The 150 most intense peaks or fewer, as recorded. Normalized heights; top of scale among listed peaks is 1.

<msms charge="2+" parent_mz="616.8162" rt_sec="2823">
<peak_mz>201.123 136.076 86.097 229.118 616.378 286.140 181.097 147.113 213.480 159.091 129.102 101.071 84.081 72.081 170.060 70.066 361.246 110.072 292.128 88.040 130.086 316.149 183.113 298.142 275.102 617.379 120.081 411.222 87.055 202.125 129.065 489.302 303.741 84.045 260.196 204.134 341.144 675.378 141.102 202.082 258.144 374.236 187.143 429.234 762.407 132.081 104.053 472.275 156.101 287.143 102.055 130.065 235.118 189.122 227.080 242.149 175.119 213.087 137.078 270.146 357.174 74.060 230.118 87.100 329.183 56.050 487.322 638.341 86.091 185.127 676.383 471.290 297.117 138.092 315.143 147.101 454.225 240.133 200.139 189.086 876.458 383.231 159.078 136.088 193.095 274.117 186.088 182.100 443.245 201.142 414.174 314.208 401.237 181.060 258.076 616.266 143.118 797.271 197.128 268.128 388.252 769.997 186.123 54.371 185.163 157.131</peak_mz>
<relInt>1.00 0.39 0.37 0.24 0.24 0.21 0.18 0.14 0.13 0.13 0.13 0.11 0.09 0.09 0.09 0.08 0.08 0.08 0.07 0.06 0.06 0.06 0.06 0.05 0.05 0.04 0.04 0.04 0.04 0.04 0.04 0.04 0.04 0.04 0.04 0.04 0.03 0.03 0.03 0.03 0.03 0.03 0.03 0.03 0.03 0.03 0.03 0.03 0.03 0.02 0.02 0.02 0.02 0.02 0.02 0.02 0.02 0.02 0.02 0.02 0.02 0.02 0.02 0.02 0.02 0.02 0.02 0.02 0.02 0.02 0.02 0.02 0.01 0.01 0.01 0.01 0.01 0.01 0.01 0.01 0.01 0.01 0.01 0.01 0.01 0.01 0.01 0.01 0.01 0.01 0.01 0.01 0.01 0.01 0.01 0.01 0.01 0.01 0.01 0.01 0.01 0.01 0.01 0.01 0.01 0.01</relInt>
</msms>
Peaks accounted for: 147.113 (y_1) | 260.196 (y_2) | 361.246 (y_3) | 489.302 (y_4) | 675.378 (y_5) | 762.407 (y_6) | 876.458 (y_7) | 229.118 (b_2) | 286.140 (b_3) | 357.174 (b_4) | 129.102 (y_1-H2O) | 130.086 (y_1-NH3) | 471.290 (y_4-H2O) | 472.275 (y_4-NH3) | 329.183 (y_5-H2O 2+) | 268.128 (b_3-H2O) | 88.040 (a_1) | 201.123 (a_2) | 258.144 (a_3) | 129.065 (internal GA) | 186.088 (internal AN) | 202.082 (internal NS) | 242.149 (internal LGA) | 274.117 (internal SW) | 315.143 (internal WQ) | 74.060 (imm T) | 84.045 (imm Q-NH3) | 84.081 (imm K-NH3) | 86.097 (imm L/I) | 87.055 (imm N) | 101.071 (imm Q) | 159.091 (imm W) | 87.100 (imm L/I 13C) | 202.125 (a_2 13C) | 287.143 (b_3 13C) | 676.383 (y_5 13C)
Leading candidate: DLGANSWQTLK
How sure: confident
Competing matches: none close
Modifications: none | Calculated mass: 1231.6197 Da | Bonds covered: 9 of 10 | Measured neutral mass: 1231.618 Da | Order not shown by the fragments: D1-L2

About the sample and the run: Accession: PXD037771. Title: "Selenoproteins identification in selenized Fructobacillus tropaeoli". Species of origin: Fructobacillus tropaeoli. Protein digestion was performed with trypsin. The mass spectrometer used was Q Exactive HF, with HCD as the fragmentation method.